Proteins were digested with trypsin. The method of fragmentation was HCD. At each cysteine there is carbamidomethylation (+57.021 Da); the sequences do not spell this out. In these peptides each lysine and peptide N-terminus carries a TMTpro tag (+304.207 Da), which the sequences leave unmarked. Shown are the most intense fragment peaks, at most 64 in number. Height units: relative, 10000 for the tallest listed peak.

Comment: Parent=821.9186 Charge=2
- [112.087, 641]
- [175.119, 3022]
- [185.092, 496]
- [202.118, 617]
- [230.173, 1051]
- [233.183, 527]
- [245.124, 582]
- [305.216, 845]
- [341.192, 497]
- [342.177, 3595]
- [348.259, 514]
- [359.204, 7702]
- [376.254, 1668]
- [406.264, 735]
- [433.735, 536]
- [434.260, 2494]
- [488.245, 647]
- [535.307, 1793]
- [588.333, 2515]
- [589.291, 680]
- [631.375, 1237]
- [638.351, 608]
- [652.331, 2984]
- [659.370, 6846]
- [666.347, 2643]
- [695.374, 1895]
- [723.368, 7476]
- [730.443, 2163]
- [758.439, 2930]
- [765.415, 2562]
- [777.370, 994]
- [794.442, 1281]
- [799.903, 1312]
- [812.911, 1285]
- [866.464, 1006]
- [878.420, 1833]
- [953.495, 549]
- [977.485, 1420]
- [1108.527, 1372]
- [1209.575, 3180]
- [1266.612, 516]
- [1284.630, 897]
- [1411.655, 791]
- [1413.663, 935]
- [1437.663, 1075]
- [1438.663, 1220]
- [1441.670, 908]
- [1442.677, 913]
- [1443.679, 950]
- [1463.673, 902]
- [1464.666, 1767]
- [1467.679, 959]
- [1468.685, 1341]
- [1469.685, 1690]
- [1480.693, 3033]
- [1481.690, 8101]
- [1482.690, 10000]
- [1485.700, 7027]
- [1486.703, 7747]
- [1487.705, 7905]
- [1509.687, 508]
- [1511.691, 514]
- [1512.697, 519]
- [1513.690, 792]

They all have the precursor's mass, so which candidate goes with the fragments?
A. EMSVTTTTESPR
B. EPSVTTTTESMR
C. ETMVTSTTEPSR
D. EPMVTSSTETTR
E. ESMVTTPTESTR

Result: C, ETMVTSTTEPSR. Matched b and y ions: 9 for A, 3 for B, 16 for C, 4 for D and 5 for E.

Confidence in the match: firm, 99%
Fragment assignments: y3 359.204, y3-NH3 342.177, y11 1209.575, y1 175.119, b3 666.347, b4 765.415, b1 434.260, y8 878.420, b2 535.307, y9 977.485, y10 1108.527, p-H2O 2+ 812.911, b5 866.464, y7 777.370, b9 1284.630, whole tag 305.216, a1 406.264, y5 589.291, y4 488.245, R-NH3 immonium 112.087, a3 638.351, y2-NH3 245.124, b6 953.495, b9-H2O 1266.612, y3-H2O 341.192